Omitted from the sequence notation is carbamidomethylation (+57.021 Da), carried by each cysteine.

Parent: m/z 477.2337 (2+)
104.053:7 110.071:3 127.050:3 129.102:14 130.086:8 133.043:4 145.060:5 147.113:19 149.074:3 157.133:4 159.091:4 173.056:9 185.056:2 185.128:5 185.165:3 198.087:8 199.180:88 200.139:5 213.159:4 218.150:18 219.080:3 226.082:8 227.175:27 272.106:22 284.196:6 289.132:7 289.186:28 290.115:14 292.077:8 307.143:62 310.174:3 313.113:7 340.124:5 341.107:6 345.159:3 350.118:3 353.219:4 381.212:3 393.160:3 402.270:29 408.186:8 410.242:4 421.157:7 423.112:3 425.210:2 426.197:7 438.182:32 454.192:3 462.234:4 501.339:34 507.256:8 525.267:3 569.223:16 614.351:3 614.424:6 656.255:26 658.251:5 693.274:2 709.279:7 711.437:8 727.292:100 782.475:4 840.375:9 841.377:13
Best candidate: LLASMMCK, secure
Molecular formula: C39H72N10O11S3
Mass error: -1.6 ppm
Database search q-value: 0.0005
Residues whose order the peaks leave open: none
Ions assigned: M immonium (104.053), y1-H2O (129.102), y1-NH3 (130.086), C(cam) immonium (133.043), y1 (147.113), internal LA-CO (157.133), internal LA (185.128), a2 (199.180), internal SM (219.080), b2 (227.175), y2-H2O (289.132), y2-NH3 (290.115), internal MC (292.077), y2 (307.143), internal SMM (350.118), y3-NH3 (421.157), y3 (438.182), y4 (569.223), y5 (656.255), y6-H2O (709.279), y6 (727.292), y7 (840.375)

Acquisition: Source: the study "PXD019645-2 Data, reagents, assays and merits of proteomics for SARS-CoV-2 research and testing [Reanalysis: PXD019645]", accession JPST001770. The protease here was trypsin. Spectra were acquired on Orbitrap Fusion Lumos.